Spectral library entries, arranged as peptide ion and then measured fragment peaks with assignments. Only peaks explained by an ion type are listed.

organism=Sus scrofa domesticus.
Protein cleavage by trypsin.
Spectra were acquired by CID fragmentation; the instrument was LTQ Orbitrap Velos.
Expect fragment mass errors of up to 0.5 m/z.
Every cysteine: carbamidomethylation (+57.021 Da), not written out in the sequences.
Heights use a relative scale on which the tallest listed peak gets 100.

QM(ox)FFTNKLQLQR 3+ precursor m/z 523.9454
276.30 (9.1) b2 / 303.32 (11.3) y2 / 393.52 (12.3) y6(2+) or b6(2+) / 406.19 (35.5) b3-NH3 / 416.26 (51.2) y3 / 450.15 (28.6) y7(2+)
527.29 (11.0) y4-NH3 / 544.33 (100.0) y4 / 545.35 (29.9) y4 M+1 / 552.25 (10.6) b4-H2O / 574.55 (47.6) y9(2+) / 647.94 (31.7) y10(2+)
653.34 (8.4) b5-H2O / 657.53 (41.6) y5 / 658.53 (14.0) y5 M+1 / 785.60 (8.1) y6
ID confidence: 99%

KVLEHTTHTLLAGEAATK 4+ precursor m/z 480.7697
147.13 (4.7) y1 / 319.23 (10.6) y3 / 324.30 (9.8) b3-NH3 or y7(2+) / 387.65 (19.3) b10(3+) / 390.30 (30.4) y4 / 449.28 (17.1) b12(3+)
502.25 (6.7) y5-NH3 / 515.45 (32.3) b9-H2O(2+) / 519.33 (16.3) y5 / 524.33 (11.3) b9(2+) / 558.39 (11.3) y6-H2O or b16(3+) / 572.00 (12.9) b10-H2O(2+)
576.36 (100.0) y6 / 577.40 (17.4) y6 M+1 / 581.08 (42.0) b10(2+) / 637.63 (21.3) b11(2+) / 647.48 (49.6) y7 / 648.38 (24.4) y7 M+1
657.48 (5.9) y13(2+) / 760.51 (33.4) y8 / 761.50 (5.8) y8 M+1 / 766.32 (8.6) b14(2+)
ID confidence: 99%

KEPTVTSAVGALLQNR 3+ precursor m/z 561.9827
289.21 (21.2) y2 / 322.38 (13.5) y5(2+) / 398.76 (18.4) b8-H2O(2+) / 408.09 (14.9) b8(2+) / 417.26 (86.3) y3 / 418.27 (15.1) y3 M+1
457.20 (18.9) b9(2+) / 477.03 (10.8) b10-H2O(2+) / 485.80 (10.5) b10(2+) / 530.31 (100.0) y4 / 531.41 (12.0) y4 M+1 / 577.78 (20.2) b12(2+)
634.60 (34.5) b13(2+) / 643.49 (18.7) y5 / 698.42 (25.5) b14(2+) / 714.43 (15.6) y6 / 755.72 (11.5) b15(2+) / 771.55 (30.5) y7
772.62 (8.4) y7 M+1 / 814.52 (25.4) b8 / 815.65 (14.1) b8 M+1 / 913.54 (10.0) b9 / 1041.55 (16.3) b11
ID confidence: 99%